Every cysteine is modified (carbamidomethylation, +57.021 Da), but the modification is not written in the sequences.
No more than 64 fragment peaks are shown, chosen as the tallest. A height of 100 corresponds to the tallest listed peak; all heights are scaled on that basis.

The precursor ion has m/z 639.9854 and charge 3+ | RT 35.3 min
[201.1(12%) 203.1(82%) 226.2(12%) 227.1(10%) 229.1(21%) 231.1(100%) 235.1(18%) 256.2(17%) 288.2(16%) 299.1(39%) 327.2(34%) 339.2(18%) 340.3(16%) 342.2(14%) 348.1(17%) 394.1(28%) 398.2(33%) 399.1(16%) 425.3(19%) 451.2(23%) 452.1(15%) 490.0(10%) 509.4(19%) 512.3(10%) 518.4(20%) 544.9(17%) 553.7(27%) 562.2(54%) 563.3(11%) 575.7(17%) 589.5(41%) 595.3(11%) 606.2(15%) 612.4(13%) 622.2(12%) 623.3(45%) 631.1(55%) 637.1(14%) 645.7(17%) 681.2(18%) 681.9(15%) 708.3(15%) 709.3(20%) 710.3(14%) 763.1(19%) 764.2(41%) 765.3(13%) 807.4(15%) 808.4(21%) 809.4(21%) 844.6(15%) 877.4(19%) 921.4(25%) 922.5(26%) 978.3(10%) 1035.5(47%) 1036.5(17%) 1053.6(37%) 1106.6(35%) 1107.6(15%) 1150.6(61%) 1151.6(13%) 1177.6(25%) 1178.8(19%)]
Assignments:
m/z 203.1: a2
m/z 231.1: b2
m/z 288.2: y2
m/z 327.2: y8 3+
m/z 339.2: y5 2+
m/z 394.1: b3
m/z 425.3: y3
m/z 490.0: y8 2+
m/z 512.3: b10-H2O 2+
m/z 518.4: y9 2+
m/z 553.7: y10 2+
m/z 562.2: y4
m/z 563.3: y4 M+1
m/z 589.5: y11 2+
m/z 612.4: b12-H2O 2+
m/z 645.7: y12 2+
m/z 681.2: y13 2+
m/z 763.1: y14 2+
m/z 764.2: y6
m/z 765.3: y6 M+1
m/z 844.6: y15 2+
m/z 877.4: y7
m/z 978.3: y8
m/z 1035.5: y9
m/z 1036.5: y9 M+1
m/z 1106.6: y10
m/z 1107.6: y10 M+1
m/z 1177.6: y11
Candidate: TEYYALAAGTISDHHIR
Estimated confidence: 0.99
Matched intensity: 50% | Bonds covered: 14 of 16 | Protein match: NADH dehydrogenase-like protein YutJ (yutJ, O32117) | Residues: 44-60 | Residues the ladder does not order: T1-E2, I16-R17

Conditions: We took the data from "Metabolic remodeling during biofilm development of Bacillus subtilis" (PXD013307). Origin (species): Bacillus subtilis subsp. subtilis NCIB 3610 = ATCC 6051 = DSM 10. Experimental condition: strain: NCIB 3610; material: pellicle biofilm cells; time: 28 h. Enzyme used for proteolysis: trypsin. Fragmentation was carried out by HCD. Fragment masses are of low resolution, good to about 0.5 m/z.